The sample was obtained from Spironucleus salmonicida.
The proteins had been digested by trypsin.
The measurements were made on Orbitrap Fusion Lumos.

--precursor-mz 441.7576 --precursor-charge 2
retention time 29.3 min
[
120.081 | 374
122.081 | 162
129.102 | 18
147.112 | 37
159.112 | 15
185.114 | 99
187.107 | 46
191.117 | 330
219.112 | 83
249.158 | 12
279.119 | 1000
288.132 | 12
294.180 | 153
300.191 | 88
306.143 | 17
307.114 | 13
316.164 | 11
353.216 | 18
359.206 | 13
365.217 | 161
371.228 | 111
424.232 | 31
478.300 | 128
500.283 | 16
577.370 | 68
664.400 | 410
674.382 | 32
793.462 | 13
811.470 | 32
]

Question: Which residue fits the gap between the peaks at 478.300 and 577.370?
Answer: It works out to 99.070, which fits valine (V) (residue mass 99.068).

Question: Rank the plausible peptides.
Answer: {"AFSVIAFK": "99%"}

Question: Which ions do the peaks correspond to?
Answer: 147.112 y1; 294.180 y2; 365.217 y3; 478.300 y4; 577.370 y5; 664.400 y6; 811.470 y7; 219.112 b2; 306.143 b3; 129.102 y1-H2O; 793.462 y7-H2O; 288.132 b3-H2O; 500.283 b5-H2O; 191.117 a2; 159.112 int SV-CO; 187.107 int SV; 300.191 int SVI; 371.228 int SVIA; 120.081 Imm-F

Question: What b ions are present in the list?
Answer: b2 and b3.

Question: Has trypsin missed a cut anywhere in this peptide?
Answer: No.